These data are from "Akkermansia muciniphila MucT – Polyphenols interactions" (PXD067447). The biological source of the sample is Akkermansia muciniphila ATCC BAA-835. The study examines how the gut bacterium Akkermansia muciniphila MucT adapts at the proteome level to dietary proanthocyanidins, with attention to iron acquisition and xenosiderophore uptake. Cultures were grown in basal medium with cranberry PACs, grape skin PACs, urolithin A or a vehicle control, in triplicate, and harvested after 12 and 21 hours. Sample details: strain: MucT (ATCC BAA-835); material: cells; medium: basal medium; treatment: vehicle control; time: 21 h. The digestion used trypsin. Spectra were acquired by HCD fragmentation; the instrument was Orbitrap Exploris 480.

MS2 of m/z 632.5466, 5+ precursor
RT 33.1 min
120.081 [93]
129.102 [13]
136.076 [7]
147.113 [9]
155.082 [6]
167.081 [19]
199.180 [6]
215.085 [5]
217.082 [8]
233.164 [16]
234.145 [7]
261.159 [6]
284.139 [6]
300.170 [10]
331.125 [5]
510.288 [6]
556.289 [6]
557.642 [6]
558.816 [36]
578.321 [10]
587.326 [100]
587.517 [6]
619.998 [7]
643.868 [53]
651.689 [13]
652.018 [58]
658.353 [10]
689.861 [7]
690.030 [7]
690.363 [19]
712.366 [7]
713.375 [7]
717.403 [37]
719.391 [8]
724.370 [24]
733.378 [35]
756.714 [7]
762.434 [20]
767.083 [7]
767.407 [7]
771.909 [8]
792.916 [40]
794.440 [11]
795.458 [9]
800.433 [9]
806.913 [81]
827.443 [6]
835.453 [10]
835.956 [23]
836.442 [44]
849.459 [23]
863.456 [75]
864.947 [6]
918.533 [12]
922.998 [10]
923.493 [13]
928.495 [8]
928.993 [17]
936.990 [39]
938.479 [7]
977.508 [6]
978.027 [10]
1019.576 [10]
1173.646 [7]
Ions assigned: [(587.326, "y12++"), (120.081, "imm(F)"), (806.913, "b15++"), (863.456, "b16++"), (643.868, "y13++"), (936.990, "b17++"), (717.403, "y14++"), (558.816, "y11++"), (733.378, "b14++"), (724.370, "b14-H2O++"), (762.434, "y7"), (233.164, "internal FL-CO"), (129.102, "y1-H2O"), (578.321, "y12-H2O++"), (1019.576, "y10"), (147.113, "y1"), (689.861, "b13++"), (234.145, "y2"), (1173.646, "y12"), (712.366, "b7"), (510.288, "y10++"), (261.159, "internal FL"), (155.082, "internal GP")]
Rank 1: ARAGLQDENRPIGSFLFLGPTGVGKTELSK, 90%
Elemental formula: C140H228N40O43
Theoretical neutral mass: 3157.6884 Da
Mass error: +2.6 ppm
Bonds covered: 12 of 29
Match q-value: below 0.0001
Protein: Chaperone protein ClpB (clpB, B2UQD4)
Protein positions: 590-619
Order taken from the database: A1-D7, E8-G13, T21-V23, G24-L28